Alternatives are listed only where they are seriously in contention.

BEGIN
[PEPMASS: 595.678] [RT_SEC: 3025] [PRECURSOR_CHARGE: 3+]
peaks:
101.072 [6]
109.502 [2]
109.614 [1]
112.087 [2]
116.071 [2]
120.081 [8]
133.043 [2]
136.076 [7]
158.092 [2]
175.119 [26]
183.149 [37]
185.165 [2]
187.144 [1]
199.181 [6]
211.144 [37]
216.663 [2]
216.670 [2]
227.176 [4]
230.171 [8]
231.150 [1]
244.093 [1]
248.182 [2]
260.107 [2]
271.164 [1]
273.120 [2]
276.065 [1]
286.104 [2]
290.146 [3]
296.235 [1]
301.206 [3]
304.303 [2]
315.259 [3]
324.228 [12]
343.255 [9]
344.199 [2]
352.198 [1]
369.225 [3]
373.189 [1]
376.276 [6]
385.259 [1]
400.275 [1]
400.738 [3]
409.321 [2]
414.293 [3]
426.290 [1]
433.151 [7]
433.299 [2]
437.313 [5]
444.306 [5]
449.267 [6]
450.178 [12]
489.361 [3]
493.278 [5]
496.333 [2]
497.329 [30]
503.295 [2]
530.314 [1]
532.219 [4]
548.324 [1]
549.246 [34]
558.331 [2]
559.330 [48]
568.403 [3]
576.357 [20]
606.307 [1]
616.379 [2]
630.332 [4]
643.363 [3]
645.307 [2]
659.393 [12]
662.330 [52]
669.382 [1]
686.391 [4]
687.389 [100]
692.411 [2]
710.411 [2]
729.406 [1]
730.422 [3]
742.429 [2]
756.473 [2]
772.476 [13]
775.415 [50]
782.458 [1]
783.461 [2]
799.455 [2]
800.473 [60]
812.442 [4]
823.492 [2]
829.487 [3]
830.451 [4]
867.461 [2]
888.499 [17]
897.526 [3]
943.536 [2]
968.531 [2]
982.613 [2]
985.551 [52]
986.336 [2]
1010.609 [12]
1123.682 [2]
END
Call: (+229.16)-LTDQLPLIIVC(+57.02)DR
Match confidence: confident, 99%
PTMs: a TMT 6/10/11-plex tag on the N-terminus and carbamidomethylation on C11 | Explained intensity: 78% | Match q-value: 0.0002 | Taxon: Rattus norvegicus | Order not shown by the fragments: none
Peaks accounted for:
imm. Q: 101.072
imm. R-NH3: 112.087
imm. C(cam): 133.043
y1-NH3: 158.092
y1: 175.119
internal LP-CO: 183.149
internal LI-CO: 199.181
internal LP: 211.144
internal LI: 227.176
whole tag: 230.171
internal DQ: 244.093
internal VC(+57.02): 260.107
y2-NH3: 273.120
internal C(+57.02)D: 276.065
y2: 290.146
a1: 315.259
internal LPL: 324.228
b1: 343.255
internal IVC(+57.02): 373.189
b2-H2O: 426.290
y3-NH3: 433.151
internal LPLI: 437.313
b2: 444.306
y3: 450.178
y8 2+: 493.278
y4-NH3: 532.219
y4: 549.246
b3: 559.330
y5-NH3: 645.307
a4: 659.393
y5: 662.330
b4-H2O: 669.382
b4: 687.389
a5: 772.476
y6: 775.415
b5-H2O: 782.458
b5: 800.473
y7: 888.499
b6: 897.526
y8-NH3: 968.531
a7: 982.613
y8: 985.551
b7: 1010.609

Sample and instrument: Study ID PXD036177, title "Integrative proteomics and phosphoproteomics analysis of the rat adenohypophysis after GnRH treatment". Sample organism: Rattus norvegicus. Adenohypophysis lysed in 8 M urea, reduced, alkylated, trypsin digested, TMT labelled, high-pH reverse-phase fractionated, IMAC phosphopeptide enrichment; EASY-nLC 1200 nanoLC coupled to Q Exactive HF-X, DDA, MaxQuant. Experimental condition: material: adenohypophysis; multiplexed conditions: negative control and GnRH (gonadorelin) treated. enzyme=trypsin. The method of fragmentation was HCD.